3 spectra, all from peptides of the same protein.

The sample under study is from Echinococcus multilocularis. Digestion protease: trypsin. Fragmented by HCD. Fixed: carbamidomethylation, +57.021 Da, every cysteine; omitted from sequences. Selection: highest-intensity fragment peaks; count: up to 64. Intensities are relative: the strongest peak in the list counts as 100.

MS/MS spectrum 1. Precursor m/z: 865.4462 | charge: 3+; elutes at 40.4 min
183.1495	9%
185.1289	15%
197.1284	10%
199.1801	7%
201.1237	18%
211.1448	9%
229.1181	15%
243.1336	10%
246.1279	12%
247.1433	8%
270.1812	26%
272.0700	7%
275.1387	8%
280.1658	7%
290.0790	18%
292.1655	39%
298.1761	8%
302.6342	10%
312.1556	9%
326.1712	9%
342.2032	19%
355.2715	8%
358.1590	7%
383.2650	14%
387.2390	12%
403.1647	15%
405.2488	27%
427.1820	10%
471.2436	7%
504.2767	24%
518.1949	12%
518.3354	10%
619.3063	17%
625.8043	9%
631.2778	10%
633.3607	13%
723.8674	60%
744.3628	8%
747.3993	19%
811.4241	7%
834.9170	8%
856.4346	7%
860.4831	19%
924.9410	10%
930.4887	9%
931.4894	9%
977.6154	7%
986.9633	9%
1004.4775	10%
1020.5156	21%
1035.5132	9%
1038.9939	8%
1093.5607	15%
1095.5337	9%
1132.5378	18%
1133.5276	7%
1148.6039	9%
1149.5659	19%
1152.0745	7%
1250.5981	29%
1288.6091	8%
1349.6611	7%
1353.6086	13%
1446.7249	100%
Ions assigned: 504.2767 is y(4)+, 619.3063 is y(5)+ +D, 747.3993 is y(6)+ +K, 860.4831 is y(7)+ +L, 1020.5156 is y(8)+ +C, 1149.5659 is y(9)+ +E, 1250.5981 is y(10)+ +T, 625.8043 is y(10)++, 1349.6611 is y(11)+ +V, 1446.7249 is y(12)+ +P, 723.8674 is y(12)++, 924.9410 is y(15)++ +ECI, 1038.9939 is y(17)++ +DI, 1095.5337 is y(18)++ +L, 1152.0745 is y(19)++ +L, 292.1655 is b(2)+ +YK, 405.2488 is b(3)+ +L, 518.3354 is b(4)+ +L, 633.3607 is b(5)+ +D, 1035.5132 is b(8)+ +IEC, 1148.6039 is b(9)+ +I, 1132.5378 is y(9)-NH3+, 275.1387 is b(2)-NH3+, 387.2390 is b(3)-H2O+, 183.1495 is internal-IP-CO, 197.1284 is internal-PV, 201.1237 is internal-VT, 211.1448 is internal-IP, 229.1181 is internal-LD, 243.1336 is internal-IE, 272.0700 is internal-EC-H2O, 280.1658 is internal-PVT-H2O, 290.0790 is internal-EC, 298.1761 is internal-PVT, 342.2032 is internal-LLD, 355.2715 is internal-KLL, 358.1590 is internal-DIE, 403.1647 is internal-IEC, 471.2436 is internal-LDIE, 518.1949 is internal-DIEC
Candidate: YKLLDIECIPVTECLKDTVER, probability 99%

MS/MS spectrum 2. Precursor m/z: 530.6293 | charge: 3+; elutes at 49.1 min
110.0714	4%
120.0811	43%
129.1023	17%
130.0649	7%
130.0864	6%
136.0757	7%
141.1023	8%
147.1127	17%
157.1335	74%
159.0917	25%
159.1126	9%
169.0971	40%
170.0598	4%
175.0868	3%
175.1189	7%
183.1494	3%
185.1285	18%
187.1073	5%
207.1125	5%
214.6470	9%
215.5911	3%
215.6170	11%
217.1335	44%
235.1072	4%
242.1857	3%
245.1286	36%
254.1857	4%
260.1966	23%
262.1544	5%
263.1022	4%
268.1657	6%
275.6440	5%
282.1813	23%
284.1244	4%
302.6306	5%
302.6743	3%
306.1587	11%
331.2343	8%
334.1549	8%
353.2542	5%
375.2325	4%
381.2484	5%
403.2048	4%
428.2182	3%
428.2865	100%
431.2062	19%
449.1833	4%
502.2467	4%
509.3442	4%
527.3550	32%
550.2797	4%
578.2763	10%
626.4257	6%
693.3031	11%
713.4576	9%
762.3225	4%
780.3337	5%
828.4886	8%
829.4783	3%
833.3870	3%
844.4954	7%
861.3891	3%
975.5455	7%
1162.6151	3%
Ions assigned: 147.1127 is y(1)+ +K, 260.1966 is y(2)+ +I, 331.2343 is y(3)+ +A, 428.2865 is y(4)+ +P, 214.6470 is y(4)++, 527.3550 is y(5)+ +V, 626.4257 is y(6)+ +V, 713.4576 is y(7)+ +S, 828.4886 is y(8)+ +D, 975.5455 is y(9)+ +F, 185.1285 is b(2)+ +AL, 282.1813 is b(3)+ +P, 129.1023 is y(1)-H2O+, 130.0864 is y(1)-NH3+, 242.1857 is y(2)-H2O+, 157.1335 is a(2)+, 254.1857 is a(3)+, 141.1023 is internal-PA-CO, 159.1126 is internal-SV-CO, 169.0971 is internal-PA, 187.1073 is internal-SV, 217.1335 is internal-PF-CO, 235.1072 is internal-FD-CO, 245.1286 is internal-PF, 263.1022 is internal-FD, 268.1657 is internal-VPA, 306.1587 is internal-FW-CO, 334.1549 is internal-FW, 381.2484 is internal-VPAI, 431.2062 is internal-PFW, 449.1833 is internal-WFD, 578.2763 is internal-PFWF, 693.3031 is internal-PFWFD, 780.3337 is internal-PFWFDS, 120.0811 is Imm-F, 159.0917 is Imm-W
Candidate: ALPFWFDSVVPAIK, probability 99%

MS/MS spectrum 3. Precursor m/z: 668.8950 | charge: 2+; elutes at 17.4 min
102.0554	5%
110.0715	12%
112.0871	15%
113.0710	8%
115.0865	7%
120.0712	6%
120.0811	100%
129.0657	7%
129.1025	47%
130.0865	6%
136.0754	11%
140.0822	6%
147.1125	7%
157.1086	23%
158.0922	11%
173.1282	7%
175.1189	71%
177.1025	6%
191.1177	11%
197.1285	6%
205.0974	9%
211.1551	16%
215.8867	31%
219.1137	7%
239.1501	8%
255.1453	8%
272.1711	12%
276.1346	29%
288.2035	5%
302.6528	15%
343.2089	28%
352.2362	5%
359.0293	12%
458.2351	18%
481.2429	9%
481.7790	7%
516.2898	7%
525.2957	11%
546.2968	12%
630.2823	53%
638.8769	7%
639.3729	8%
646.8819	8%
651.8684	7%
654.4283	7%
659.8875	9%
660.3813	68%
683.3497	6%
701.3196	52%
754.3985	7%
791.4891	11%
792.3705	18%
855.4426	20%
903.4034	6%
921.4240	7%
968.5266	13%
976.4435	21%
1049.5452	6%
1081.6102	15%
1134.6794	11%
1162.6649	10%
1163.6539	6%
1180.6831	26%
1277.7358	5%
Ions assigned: 175.1189 is y(1)+ +R, 288.2035 is y(2)+ +L, 546.2968 is y(5)+ +GNS, 754.3985 is y(7)+ +AH, 855.4426 is y(8)+ +T, 968.5266 is y(9)+ +I, 1081.6102 is y(10)+ +L, 1180.6831 is y(11)+ +V, 654.4283 is b(6)+, 791.4891 is b(7)+ +H, 481.7790 is b(9)++ +GN, 525.2957 is b(10)++ +S, 1162.6649 is b(11)+ +L, 157.1086 is y(1)-H2O+, 158.0922 is y(1)-NH3+, 1163.6539 is y(11)-NH3+, 239.1501 is b(2)-NH3+, 352.2362 is b(3)-NH3+, 516.2898 is b(10)-H2O++, 1134.6794 is a(11)+, 659.8875 is parent-H2O++, 660.3813 is parent-NH3++, 110.0715 is Imm-H, 112.0871 is Imm-R-NH3
Candidate: RVLITAHGNSLR, probability 99%

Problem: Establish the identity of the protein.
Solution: phosphoglycerate mutase (2,3-diphosphoglycerate-dependent) (EmuJ_000799500, A0A068YDW9).

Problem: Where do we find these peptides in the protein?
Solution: YKLLDIECIPVTECLKDTVER (141-161), ALPFWFDSVVPAIK (162-175), RVLITAHGNSLR (179-190).

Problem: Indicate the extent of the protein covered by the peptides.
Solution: Sequence coverage is 16% (47 of 297 residues).